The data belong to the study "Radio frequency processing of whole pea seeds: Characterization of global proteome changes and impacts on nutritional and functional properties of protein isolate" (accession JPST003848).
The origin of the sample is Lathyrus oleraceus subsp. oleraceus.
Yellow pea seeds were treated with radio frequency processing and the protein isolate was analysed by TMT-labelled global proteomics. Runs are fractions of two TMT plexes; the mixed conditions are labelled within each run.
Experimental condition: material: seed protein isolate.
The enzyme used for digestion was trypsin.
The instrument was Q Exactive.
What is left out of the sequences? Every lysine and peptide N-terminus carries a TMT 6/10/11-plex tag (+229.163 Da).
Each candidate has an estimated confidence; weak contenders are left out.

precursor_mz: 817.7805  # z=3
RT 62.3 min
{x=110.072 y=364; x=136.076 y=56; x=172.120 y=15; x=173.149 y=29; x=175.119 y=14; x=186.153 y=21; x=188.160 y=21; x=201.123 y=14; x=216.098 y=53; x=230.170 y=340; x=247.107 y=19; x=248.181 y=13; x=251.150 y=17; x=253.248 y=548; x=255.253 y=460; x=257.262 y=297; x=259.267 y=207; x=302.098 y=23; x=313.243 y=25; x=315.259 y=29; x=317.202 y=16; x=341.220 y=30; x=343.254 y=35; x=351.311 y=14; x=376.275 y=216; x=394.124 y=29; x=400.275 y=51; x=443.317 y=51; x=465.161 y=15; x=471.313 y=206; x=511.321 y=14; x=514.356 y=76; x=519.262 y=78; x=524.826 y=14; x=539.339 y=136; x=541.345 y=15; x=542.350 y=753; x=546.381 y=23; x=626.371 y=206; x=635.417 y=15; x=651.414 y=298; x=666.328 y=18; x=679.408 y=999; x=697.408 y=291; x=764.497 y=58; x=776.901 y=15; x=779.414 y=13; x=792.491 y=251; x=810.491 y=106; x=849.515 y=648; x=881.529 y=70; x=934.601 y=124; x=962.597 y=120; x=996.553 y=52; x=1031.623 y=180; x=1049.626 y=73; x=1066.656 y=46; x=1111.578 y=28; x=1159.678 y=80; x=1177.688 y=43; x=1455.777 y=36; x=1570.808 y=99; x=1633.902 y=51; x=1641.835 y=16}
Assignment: LGAAHLGLSQYDDAIASYK
Confidence: 99%
Close rivals: n/a
Modifications: only the fixed ones
Elemental formula: C105[13C]8H177N25[15N]2O33
Calculated mass: 2450.3211 Da
Bond coverage: 18 of 18
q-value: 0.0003
Protein's organism: Pisum sativum
Neutral mass: 2450.320 Da
Peaks accounted for:
b5: 679.41
b4: 542.35
b7: 849.52
H immonium: 110.07
whole tag: 230.17
a5: 651.41
y4: 697.41
b6: 792.49
y1: 376.28
b3: 471.31
y3: 626.37
b9-H2O: 1031.62
y2: 539.34
a8: 934.60
b8: 962.60
y5: 810.49
b13: 1570.81
b10-H2O: 1159.68
a4: 514.36
b9: 1049.63
y6: 881.53
a6: 764.50
Y immonium: 136.08
int. SQ: 216.10
y7: 996.55
a3: 443.32
b2: 400.28
b10: 1177.69
b12: 1455.78
b1: 343.25
int. YDD: 394.12
a1: 315.26
y8: 1111.58
int. DDA: 302.10
int. HL: 251.15
b14: 1641.84
int. YDDA: 465.16
b13-H2O++: 776.90
int. LS: 201.12